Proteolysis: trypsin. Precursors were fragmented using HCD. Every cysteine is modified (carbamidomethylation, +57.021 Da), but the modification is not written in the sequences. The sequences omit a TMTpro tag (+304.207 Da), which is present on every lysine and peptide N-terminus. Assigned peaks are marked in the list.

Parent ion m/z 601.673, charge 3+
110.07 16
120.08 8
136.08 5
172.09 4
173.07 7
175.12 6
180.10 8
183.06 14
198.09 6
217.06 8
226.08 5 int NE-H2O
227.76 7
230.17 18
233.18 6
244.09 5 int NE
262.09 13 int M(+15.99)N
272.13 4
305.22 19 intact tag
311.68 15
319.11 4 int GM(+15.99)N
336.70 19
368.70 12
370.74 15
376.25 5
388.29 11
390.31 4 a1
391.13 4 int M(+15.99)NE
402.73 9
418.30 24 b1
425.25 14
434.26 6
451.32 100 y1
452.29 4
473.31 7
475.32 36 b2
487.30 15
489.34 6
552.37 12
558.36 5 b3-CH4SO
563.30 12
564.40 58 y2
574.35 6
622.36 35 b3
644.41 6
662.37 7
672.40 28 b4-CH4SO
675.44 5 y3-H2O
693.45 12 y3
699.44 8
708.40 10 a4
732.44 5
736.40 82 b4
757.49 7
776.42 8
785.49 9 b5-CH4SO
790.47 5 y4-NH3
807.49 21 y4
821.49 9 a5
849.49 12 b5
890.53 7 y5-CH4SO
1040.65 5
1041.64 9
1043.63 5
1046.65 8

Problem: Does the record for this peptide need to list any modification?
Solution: Reportable modification: yes; oxidation on M3 and oxidation on M6.

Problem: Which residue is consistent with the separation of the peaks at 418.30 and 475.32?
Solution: Delta = 57.02; match: glycine (G) (residue mass 57.02).

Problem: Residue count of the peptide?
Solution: Peptide length = 10 residues.

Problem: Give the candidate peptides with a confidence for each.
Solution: LGM(+15.99)NLM(+15.99)NELK
Probability: 99%

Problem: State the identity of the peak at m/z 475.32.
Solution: m/z 475.32 is labelled b2, which refers to the first 2 residues (LG), charge 1+.

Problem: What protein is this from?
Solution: Tumor protein D53 (TPD52L1, Q16890), residues 71 to 80.